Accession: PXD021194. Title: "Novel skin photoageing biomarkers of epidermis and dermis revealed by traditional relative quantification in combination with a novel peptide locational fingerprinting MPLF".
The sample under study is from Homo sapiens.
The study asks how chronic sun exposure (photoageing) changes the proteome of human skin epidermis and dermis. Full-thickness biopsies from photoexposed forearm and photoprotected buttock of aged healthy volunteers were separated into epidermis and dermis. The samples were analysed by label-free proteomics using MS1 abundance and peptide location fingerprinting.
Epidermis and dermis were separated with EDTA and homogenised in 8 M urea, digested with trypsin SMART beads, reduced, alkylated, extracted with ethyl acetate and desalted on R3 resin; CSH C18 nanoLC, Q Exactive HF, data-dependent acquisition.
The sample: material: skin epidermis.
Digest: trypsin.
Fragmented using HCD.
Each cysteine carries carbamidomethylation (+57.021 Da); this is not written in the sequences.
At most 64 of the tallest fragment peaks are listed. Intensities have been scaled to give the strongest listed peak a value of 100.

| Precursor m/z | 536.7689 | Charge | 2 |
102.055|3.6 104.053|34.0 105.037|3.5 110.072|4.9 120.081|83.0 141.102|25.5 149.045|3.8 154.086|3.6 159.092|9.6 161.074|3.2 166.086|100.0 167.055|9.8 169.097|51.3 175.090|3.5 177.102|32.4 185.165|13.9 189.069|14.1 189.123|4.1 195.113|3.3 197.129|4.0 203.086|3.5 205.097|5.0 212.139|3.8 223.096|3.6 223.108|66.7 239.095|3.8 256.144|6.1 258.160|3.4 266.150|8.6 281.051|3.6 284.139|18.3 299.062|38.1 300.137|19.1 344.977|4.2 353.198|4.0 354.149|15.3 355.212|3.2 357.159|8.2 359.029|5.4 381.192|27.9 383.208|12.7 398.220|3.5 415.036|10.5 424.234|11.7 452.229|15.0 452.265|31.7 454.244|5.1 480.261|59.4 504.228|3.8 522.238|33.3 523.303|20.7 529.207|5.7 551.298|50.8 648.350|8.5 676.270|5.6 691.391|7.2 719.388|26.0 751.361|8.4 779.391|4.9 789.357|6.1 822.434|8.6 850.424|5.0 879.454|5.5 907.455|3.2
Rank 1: APPWVPAMGF [99%]
Mods: none; Calculated mass: 1071.5212 Da; Intensity explained: 77%; Backbone bonds with an ion: 8 of 9; Protein match: Translocator protein (TSPO, P30536); Taxon: Homo sapiens; Order taken from the database: A1-P2
Assignments: 166.086 y1, 120.081 immonium F, 223.108 y2, 480.261 int(PPWV), 169.097 b2, 551.298 b5, 104.053 immonium M, 522.238 y5, 381.192 int(PPW), 719.388 b7, 141.102 a2, 523.303 a5, 300.137 int(PAM), 284.139 int(PW), 354.149 y3, 452.229 b4, 189.069 int(MG), 383.208 int(PWV), 424.234 a4, 159.092 immonium W, 266.150 b3, 822.434 a8, 648.350 b6, 357.159 int(PAMG), 691.391 a7, 256.144 int(PW-28), 879.454 a9, 454.244 int(WVPA), 850.424 b8, 205.097 y2-18, 197.129 int(VP), 203.086 int(AM), 175.090 int(AM-28), 195.113 int(PP), 161.074 int(MG-28), 907.455 b9